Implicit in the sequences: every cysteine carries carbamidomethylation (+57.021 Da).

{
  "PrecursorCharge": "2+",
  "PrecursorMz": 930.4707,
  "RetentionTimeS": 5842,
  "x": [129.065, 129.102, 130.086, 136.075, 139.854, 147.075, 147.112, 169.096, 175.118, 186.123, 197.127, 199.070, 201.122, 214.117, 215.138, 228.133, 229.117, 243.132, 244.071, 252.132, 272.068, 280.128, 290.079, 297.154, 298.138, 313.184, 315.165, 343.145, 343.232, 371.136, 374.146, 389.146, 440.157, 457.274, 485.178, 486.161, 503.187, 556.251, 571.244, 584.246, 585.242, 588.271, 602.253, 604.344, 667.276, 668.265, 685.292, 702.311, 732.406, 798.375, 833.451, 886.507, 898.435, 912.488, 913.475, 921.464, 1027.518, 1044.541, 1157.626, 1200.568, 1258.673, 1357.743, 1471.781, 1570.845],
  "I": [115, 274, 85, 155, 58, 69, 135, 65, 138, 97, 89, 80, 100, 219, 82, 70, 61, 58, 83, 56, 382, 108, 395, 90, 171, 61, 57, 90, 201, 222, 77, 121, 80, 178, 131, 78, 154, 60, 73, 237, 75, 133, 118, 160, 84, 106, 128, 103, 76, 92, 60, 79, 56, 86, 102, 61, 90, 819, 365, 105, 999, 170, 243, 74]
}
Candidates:
  ECVNVTINPTQFNPVK, 99%
Theoretical neutral mass: 1858.9247 Da; Precursor error: +1.1 ppm; Matched intensity: 77%; Bond coverage: 12 of 15; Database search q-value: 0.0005; Neutral mass: 1858.927 Da
Fragment ions: [(147.112, "y1"), (343.232, "y3"), (457.274, "y4"), (604.344, "y5"), (732.406, "y6"), (833.451, "y7"), (1044.541, "y9"), (1157.626, "y10"), (1258.673, "y11"), (1357.743, "y12"), (1471.781, "y13"), (1570.845, "y14"), (290.079, "b2"), (389.146, "b3"), (503.187, "b4"), (602.253, "b5"), (129.102, "y1-H2O"), (130.086, "y1-NH3"), (912.488, "y8-H2O"), (913.475, "y8-NH3"), (1027.518, "y9-NH3"), (272.068, "b2-H2O"), (371.136, "b3-H2O"), (485.178, "b4-H2O"), (486.161, "b4-NH3"), (584.246, "b5-H2O"), (685.292, "b6-H2O"), (798.375, "b7-H2O"), (921.464, "precursor-H2O++"), (186.123, "internal VN-CO"), (197.127, "internal PV"), (201.122, "internal VT"), (214.117, "internal VN"), (215.138, "internal TI"), (228.133, "internal IN"), (297.154, "internal NVT-H2O"), (313.184, "internal VNV"), (315.165, "internal NVT"), (374.146, "internal CVN"), (588.271, "internal PTQFN")]

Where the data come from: Cleavage enzyme: trypsin. MS instrument: Q Exactive Plus | fragmentation: HCD.